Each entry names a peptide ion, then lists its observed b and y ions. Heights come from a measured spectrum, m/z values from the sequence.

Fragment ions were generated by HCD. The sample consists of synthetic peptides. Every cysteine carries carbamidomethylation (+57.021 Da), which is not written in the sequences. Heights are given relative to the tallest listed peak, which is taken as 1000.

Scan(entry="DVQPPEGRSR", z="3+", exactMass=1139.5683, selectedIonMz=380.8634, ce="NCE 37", peaks=[(175.119,373,"y1"),(215.103,107,"b2"),(238.140,300,"y4^2"),(262.151,90,"y2"),(302.662,37,"y5^2"),(351.188,1000,"y6^2"),(399.714,548,"y7^2"),(440.220,54,"b8^2"),(475.274,85,"y4"),(604.316,68,"y5"),(701.369,370,"y6")])

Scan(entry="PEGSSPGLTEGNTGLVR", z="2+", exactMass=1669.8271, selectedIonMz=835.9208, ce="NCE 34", peaks=[(175.119,394,"y1"),(227.103,519,"b2"),(284.124,270,"b3"),(371.156,90,"b4"),(607.330,194,"y12^2"),(716.405,278,"y7"),(845.448,166,"y8"),(946.495,400,"y9"),(1116.601,178,"y11"),(1213.654,1000,"y12"),(1300.686,151,"y13"),(1444.739,200,"y15")])

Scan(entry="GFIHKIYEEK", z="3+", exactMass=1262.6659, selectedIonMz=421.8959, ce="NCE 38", peaks=[(147.113,1000,"y1"),(205.097,206,"b2"),(276.155,552,"y2"),(405.198,263,"y3"),(473.753,523,"y7^2"),(568.261,453,"y4"),(681.345,451,"y5"),(809.440,456,"y6")])

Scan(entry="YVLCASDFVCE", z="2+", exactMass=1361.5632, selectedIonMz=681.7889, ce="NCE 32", peaks=[(148.060,236,"y1"),(263.139,121,"b2"),(308.091,1000,"y2"),(376.223,59,"b3"),(407.159,42,"y3"),(536.254,25,"b4"),(607.291,39,"b5"),(809.350,105,"b7"),(956.418,125,"b8"),(1055.487,20,"b9")])

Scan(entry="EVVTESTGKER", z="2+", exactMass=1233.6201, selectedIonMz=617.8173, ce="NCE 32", peaks=[(175.119,85,"y1"),(229.118,474,"b2"),(304.162,37,"y2"),(328.187,70,"b3"),(339.182,28,"y6^2"),(403.704,44,"y7^2"),(429.234,29,"b4"),(432.257,22,"y3"),(454.228,275,"y8^2"),(489.278,107,"y4"),(503.762,337,"y9^2"),(553.296,52,"y10^2"),(558.277,17,"b5"),(590.326,148,"y5"),(677.358,501,"y6"),(806.400,417,"y7"),(907.448,1000,"y8"),(1006.516,552,"y9")])

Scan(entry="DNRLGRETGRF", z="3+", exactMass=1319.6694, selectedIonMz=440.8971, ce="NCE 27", peaks=[(166.086,140,"y1"),(230.077,53,"b2"),(356.696,255,"b6^2"),(379.209,168,"y3"),(383.204,133,"y6^2"),(411.714,366,"y7^2"),(421.217,1000,"b7^2"),(468.257,437,"y8^2"),(480.257,227,"y4"),(499.262,53,"b4"),(500.252,60,"b9^2"),(556.284,57,"b5"),(578.302,40,"b10^2"),(609.299,190,"y5")])